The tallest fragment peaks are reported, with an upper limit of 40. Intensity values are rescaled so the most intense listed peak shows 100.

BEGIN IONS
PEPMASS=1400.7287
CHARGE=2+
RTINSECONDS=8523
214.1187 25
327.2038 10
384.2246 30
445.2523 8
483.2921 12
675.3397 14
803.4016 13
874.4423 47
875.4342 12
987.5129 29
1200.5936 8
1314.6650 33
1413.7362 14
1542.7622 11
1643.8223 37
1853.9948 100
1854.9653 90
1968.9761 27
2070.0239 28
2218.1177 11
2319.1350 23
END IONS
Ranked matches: {"NVLGVTFTDPITEVNNVIAQTEAQAR": 0.99}
Calculated monoisotopic mass: 2799.4403 Da
Precursor error: +0.9 ppm
Intensity explained: 77%
Bonds covered: 16 of 25
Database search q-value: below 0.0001
From protein: 5'-nucleotidase C-terminal domain-containing protein (IGS65_002255, A0AAX1K3E7)
Protein's organism: Streptococcus mutans
Precursor neutral mass: 2799.443 Da
Residues the ladder does not order: N1-V2, T6-F7, P10-I11, N15-V17, T21-E22, A23-R26
Ions assigned:
| m/z | ion |
|---|---|
| 214.1187 | b2 |
| 327.2038 | b3 |
| 384.2246 | b4 |
| 445.2523 | y4 |
| 483.2921 | b5 |
| 675.3397 | y6 |
| 803.4016 | y7 |
| 874.4423 | y8 |
| 987.5129 | y9 |
| 1200.5936 | y22-NH3++ |
| 1314.6650 | y12 |
| 1413.7362 | y13 |
| 1542.7622 | y14 |
| 1643.8223 | y15 |
| 1853.9948 | y17 |
| 1968.9761 | y18 |
| 2070.0239 | y19 |

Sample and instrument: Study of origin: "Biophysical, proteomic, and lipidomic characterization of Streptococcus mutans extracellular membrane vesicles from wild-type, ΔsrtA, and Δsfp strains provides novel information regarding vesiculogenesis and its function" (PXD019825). The biological material was derived from Streptococcus mutans serotype C. The peptides result from digestion with trypsin. Measured on Q Exactive HF.